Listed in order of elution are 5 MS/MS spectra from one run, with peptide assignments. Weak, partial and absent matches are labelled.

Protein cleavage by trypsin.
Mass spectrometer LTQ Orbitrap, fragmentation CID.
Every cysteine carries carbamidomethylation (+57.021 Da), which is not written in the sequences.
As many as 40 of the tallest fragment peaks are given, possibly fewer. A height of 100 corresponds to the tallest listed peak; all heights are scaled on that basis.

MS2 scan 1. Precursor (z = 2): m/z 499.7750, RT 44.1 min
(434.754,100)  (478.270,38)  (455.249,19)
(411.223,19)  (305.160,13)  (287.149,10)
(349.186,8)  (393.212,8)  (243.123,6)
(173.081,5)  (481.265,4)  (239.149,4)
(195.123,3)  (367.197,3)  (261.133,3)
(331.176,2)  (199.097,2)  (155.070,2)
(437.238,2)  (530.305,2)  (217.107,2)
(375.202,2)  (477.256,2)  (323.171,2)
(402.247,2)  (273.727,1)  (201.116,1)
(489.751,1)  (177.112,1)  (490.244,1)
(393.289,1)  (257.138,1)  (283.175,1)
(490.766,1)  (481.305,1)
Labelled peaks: no ion series assigned
Possible identities: no reliable match

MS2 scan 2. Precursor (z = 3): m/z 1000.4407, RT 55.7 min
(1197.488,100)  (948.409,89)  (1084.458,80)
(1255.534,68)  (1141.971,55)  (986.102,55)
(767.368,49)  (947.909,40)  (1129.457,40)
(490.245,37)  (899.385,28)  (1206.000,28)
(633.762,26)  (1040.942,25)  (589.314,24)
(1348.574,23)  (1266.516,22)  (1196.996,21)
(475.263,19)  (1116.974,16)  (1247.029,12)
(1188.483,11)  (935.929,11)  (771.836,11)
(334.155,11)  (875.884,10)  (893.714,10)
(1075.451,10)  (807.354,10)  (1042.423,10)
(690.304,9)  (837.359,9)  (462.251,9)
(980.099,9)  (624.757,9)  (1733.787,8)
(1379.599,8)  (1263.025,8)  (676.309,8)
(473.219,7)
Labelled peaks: [(475.263, "y5"), (767.368, "y7"), (1042.423, "y9"), (1129.457, "y10"), (1266.516, "y11"), (633.762, "y11^2"), (1379.599, "y12"), (690.304, "y12^2"), (771.836, "y13^2"), (807.354, "y14^2"), (875.884, "y15^2"), (947.909, "y17^2"), (1040.942, "y19^2"), (1084.458, "y20^2"), (1141.971, "y21^2"), (1206.000, "y22^2"), (1255.534, "y23^2"), (837.359, "y23^3"), (1348.574, "y24^2"), (899.385, "y24^3"), (948.409, "y25^3"), (490.245, "b3"), (589.314, "b4"), (1733.787, "b15"), (935.929, "b16^2"), (1116.974, "b19^2"), (1263.025, "b21^2"), (624.757, "y11-18^2"), (1075.451, "y20-18^2"), (1196.996, "y22-18^2"), (1197.488, "y22-17^2"), (1247.029, "y23-17^2"), (462.251, "a3"), (334.155, "internal FW")]
Possible identities:
- [Carbamyl]-LFWVQDSGEGSHAYIHSCDYEGGSVR, 80%

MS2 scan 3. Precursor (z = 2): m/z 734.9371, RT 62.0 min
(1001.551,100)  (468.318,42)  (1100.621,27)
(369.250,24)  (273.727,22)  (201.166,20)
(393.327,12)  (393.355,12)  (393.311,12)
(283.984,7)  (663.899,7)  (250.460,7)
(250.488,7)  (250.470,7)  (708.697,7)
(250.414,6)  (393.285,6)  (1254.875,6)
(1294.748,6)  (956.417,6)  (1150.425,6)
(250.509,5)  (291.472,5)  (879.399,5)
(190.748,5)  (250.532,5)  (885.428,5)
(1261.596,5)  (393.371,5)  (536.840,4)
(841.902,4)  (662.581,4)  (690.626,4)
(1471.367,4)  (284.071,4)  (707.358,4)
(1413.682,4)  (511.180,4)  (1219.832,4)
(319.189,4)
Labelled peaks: [(1001.551, "y9"), (1100.621, "y10"), (663.899, "y12^2"), (369.250, "b3"), (468.318, "b4"), (1294.748, "b12")]
Possible identities:
- [Carbamyl]-VLIVPQNFVVAAR, 40%

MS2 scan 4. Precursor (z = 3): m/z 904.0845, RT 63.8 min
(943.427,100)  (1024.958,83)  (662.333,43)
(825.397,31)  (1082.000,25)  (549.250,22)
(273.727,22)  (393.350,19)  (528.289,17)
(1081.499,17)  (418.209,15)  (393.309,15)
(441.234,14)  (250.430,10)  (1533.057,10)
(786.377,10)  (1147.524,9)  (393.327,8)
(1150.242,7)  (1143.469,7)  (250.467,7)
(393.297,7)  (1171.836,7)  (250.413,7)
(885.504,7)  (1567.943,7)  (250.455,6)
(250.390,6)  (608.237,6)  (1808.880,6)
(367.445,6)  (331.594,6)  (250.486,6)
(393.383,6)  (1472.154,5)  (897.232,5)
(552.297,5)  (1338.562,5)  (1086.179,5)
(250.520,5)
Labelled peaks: [(528.289, "y4"), (441.234, "y7^2"), (786.377, "y13^2"), (943.427, "y16^2"), (1024.958, "y17^2"), (1081.499, "y18^2"), (418.209, "b4"), (549.250, "b5"), (662.333, "b6"), (825.397, "b7"), (1082.000, "y18^2 iso1")]
Possible identities:
- [Carbamyl]-GIFGMIYPGCPSTFEEPQQPQQR, 40%

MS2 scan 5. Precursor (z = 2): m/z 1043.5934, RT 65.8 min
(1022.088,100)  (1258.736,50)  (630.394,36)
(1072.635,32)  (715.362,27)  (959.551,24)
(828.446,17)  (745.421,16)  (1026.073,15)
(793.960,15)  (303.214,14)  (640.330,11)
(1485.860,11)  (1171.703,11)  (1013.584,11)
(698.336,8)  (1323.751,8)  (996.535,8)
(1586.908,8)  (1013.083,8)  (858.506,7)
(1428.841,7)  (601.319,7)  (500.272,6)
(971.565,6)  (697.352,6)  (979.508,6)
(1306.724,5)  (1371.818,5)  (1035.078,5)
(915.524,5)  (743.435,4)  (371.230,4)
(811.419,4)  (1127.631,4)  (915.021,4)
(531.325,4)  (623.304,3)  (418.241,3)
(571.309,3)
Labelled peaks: [(303.214, "y2"), (418.241, "y3"), (531.325, "y4"), (630.394, "y5"), (745.421, "y6"), (858.506, "y7"), (959.551, "y8"), (1072.635, "y9"), (1171.703, "y10"), (1258.736, "y11"), (1371.818, "y12"), (1428.841, "y13"), (1485.860, "y14"), (743.435, "y14^2"), (1586.908, "y15"), (793.960, "y15^2"), (915.021, "y17^2"), (971.565, "y18^2"), (371.230, "b3"), (500.272, "b4"), (601.319, "b5"), (715.362, "b7"), (828.446, "b8"), (1127.631, "b11"), (640.330, "b6-18"), (697.352, "b7-18"), (996.535, "b10-18"), (1323.751, "b13-18"), (1035.078, "precursor-17^2"), (915.524, "y17^2 iso1")]
Possible identities:
- [Carbamyl]-TLLETGGISVLTLDVLDKR, 80%